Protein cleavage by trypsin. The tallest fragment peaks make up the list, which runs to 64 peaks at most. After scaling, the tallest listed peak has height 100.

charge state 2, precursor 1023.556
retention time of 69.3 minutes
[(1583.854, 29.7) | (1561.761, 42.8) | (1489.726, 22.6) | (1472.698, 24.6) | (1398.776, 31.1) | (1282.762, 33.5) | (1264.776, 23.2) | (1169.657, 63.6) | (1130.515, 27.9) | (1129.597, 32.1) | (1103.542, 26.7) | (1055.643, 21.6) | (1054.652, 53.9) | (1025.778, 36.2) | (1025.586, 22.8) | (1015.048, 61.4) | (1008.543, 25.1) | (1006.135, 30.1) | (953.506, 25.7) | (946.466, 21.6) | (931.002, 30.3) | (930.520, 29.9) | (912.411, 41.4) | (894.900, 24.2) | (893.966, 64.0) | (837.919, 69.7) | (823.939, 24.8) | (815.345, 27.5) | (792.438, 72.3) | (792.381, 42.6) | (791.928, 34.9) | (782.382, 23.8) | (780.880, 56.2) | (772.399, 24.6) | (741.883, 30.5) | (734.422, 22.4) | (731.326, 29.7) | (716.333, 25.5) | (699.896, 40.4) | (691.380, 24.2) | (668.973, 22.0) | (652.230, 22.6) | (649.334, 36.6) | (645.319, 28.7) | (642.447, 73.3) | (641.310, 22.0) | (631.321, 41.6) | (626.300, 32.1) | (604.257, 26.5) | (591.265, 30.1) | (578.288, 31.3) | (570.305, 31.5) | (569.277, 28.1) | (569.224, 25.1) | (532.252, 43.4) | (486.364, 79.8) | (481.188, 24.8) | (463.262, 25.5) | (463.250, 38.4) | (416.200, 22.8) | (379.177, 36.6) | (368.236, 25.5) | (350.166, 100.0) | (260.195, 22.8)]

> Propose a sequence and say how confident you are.
SVYLWDLDHGFAGVILIK (99%)

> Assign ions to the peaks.
260.195 is y2, 486.364 is y4, 642.447 is y6, 1054.652 is y10, 1169.657 is y11, 1282.762 is y12, 1583.854 is y14, 792.438 is y14++, 930.520 is y16++, 350.166 is b3, 463.250 is b4, 649.334 is b5, 780.880 is b14++, 893.966 is b16++, 631.321 is b5-H2O, 1015.048 is prec-NH3++

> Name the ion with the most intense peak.
m/z 350.166 is labelled b3, which refers to the first 3 residues (SVY), charge 1+.

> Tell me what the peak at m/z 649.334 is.
That peak, m/z 649.334, is b5: the first 5 residues (SVYLW), charge 1+.

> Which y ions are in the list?
y2, y4, y6, y10, y11, y12, y14 and y16.